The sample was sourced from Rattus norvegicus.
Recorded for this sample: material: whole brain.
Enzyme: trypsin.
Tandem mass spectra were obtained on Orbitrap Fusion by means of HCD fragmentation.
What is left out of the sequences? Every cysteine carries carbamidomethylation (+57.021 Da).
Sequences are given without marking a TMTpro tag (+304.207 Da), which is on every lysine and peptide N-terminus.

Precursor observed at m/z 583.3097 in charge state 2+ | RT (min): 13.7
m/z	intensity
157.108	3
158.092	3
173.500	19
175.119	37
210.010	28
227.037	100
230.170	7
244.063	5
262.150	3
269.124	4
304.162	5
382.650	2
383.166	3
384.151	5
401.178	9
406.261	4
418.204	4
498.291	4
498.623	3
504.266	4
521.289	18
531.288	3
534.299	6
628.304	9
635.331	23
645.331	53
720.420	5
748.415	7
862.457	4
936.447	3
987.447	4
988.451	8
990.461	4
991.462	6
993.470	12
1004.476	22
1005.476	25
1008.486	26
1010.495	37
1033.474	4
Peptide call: TDNINER, 99%
Calculated mass: 1164.6060 Da; Error: -0.9 ppm; Cleavages seen: 6 of 6; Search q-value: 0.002
Fragment annotation:
y1-H2O: 157.108
y1-NH3: 158.092
y1: 175.119
y2: 304.162
y3-NH3: 401.178
b1: 406.261
y3: 418.204
b2: 521.289
y4: 531.288
y5-NH3: 628.304
b3: 635.331
y5: 645.331
a4: 720.420
b4: 748.415
b5: 862.457